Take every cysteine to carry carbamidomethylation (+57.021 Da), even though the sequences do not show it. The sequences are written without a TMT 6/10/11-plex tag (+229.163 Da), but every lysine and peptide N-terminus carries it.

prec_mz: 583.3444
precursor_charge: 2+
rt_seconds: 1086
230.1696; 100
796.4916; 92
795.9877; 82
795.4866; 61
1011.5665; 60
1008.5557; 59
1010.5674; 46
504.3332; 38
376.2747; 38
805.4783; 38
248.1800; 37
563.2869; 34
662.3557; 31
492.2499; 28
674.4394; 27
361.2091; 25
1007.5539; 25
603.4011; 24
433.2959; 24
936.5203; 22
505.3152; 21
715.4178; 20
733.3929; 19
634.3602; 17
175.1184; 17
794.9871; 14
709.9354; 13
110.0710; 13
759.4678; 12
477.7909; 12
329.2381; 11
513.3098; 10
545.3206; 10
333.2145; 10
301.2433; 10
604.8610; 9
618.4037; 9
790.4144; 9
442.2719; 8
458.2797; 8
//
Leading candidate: MMAVAGK
ID confidence: high
Modifications: only the fixed ones | Mass error: -1.9 ppm | Bonds covered: 6 of 6 | Protein match: Elongation factor 1-alpha (CTHT_0042620, G0SAK6) | Residues: 520-526 | Protein's organism: Chaetomium thermophilum | Neutral mass: 1164.674 Da | Specificity: one end was not made by the enzyme
Fragment assignments:
- 376.2747: y1
- 433.2959: y2
- 504.3332: y3
- 603.4011: y4
- 674.4394: y5
- 805.4783: y6
- 361.2091: b1
- 492.2499: b2
- 563.2869: b3
- 662.3557: b4
- 733.3929: b5
- 790.4144: b6
- 333.2145: a1
- 634.3602: a4
- 230.1696: tag ion

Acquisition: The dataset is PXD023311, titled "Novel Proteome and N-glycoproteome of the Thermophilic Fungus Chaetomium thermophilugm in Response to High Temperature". Species sampled: Thermochaetoides thermophila. Conditions of this sample: strain: CGMCC 3.17990; material: mycelium; medium: CCM medium; time: 3 days growth; temperature: 30, 50 and 55 °C mixed in one TMT set; fraction: 7. The enzyme used for digestion was trypsin. The peptide ions were fragmented by HCD; the mass spectrometer was Q Exactive Plus.